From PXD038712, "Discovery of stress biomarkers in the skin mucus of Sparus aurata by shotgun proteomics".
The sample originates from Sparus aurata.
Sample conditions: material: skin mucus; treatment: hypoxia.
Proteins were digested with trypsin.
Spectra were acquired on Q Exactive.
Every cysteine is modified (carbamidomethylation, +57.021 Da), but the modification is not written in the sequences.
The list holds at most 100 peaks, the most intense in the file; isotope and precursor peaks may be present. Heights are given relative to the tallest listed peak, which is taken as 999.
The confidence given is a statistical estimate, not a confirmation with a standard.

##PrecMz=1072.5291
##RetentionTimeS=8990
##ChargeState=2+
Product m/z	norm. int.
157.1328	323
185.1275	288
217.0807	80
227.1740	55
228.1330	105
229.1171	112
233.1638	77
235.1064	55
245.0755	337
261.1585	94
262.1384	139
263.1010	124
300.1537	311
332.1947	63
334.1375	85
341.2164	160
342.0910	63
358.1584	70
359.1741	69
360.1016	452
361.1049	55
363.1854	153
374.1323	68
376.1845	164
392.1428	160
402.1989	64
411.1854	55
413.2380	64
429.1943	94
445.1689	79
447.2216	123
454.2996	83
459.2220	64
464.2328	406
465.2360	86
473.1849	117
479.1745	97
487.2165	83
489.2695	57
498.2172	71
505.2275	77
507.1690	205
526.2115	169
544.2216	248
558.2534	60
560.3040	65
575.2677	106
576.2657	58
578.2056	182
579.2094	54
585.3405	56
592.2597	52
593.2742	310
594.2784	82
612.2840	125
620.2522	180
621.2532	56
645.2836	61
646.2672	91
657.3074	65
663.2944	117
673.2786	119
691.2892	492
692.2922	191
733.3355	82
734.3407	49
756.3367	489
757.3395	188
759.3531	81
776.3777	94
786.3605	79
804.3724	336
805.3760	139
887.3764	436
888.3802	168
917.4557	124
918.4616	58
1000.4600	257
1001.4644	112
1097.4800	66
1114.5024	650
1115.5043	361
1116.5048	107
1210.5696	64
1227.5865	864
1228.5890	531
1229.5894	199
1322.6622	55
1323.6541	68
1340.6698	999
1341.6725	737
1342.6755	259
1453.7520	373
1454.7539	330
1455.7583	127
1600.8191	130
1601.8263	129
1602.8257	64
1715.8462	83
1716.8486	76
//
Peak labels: 262.14 -> y2 +DK, 363.19 -> y3 +T, 464.23 -> y4 +T, 593.27 -> y5 +E, 756.34 -> y6 +Y, 887.38 -> y7 +M, 1000.46 -> y8 +L, 1114.50 -> y9 +N, 1227.59 -> y10 +L, 1340.67 -> y11 +I, 1453.75 -> y12 +I, 1600.82 -> y13 +F, 1715.85 -> y14 +D, 185.13 -> b2 +AL, 300.15 -> b3 +D, 429.19 -> b4 +E, 544.22 -> b5 +D, 691.29 -> b6 +F, 804.37 -> b7 +I, 917.46 -> b8 +I, 575.27 -> y5-H2O, 1097.48 -> y9-NH3, 1210.57 -> y10-NH3, 1322.66 -> y11-H2O, 1323.65 -> y11-NH3, 411.19 -> b4-H2O, 526.21 -> b5-H2O, 673.28 -> b6-H2O, 786.36 -> b7-H2O, 157.13 -> a2, 663.29 -> a6, 776.38 -> a7, 217.08 -> internal TD, 227.17 -> internal II, 228.13 -> internal LN, 229.12 -> internal LD, 233.16 -> internal FI-CO, 235.11 -> internal DF-CO, 245.08 -> internal DE, 261.16 -> internal FI, 263.10 -> internal DF, 341.22 -> internal ILN, 342.09 -> internal DED-H2O, 358.16 -> internal LDE, 359.17 -> internal NLM, 360.10 -> internal DED, 374.13 -> internal EDF-H2O, 376.18 -> internal DFI, 392.14 -> internal EDF, 454.30 -> internal IILN, 473.18 -> internal LDED, 489.27 -> internal DFII, 505.23 -> internal EDFI, 507.17 -> internal DEDF, 361.10 -> internal DED 13C, 465.24 -> y4 13C, 576.27 -> y5-H2O 13C, 594.28 -> y5 13C, 692.29 -> b6 13C, 757.34 -> y6 13C, 805.38 -> b7 13C, 888.38 -> y7 13C, 918.46 -> b8 13C, 1001.46 -> y8 13C, 1115.50 -> y9 13C, 1116.50 -> y9 13C2, 1228.59 -> y10 13C, 1229.59 -> y10 13C2, 1341.67 -> y11 13C, 1342.68 -> y11 13C2, 1454.75 -> y12 13C, 1455.76 -> y12 13C2, 1601.83 -> y13 13C, 1602.83 -> y13 13C2, 1716.85 -> y14 13C
Top hit: ALDEDFIILNLMYETTDK
Match probability: 99%
Modifications: none
Molecular formula: C96H150N20O33S
Monoisotopic mass: 2143.0395 Da
Share of listed intensity explained: 88%
Cleavages seen: 15 of 17
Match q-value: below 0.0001
Taxon: Sparus aurata
Neutral mass: 2143.044 Da
Residues whose order the peaks leave open: A1-L2, D17-K18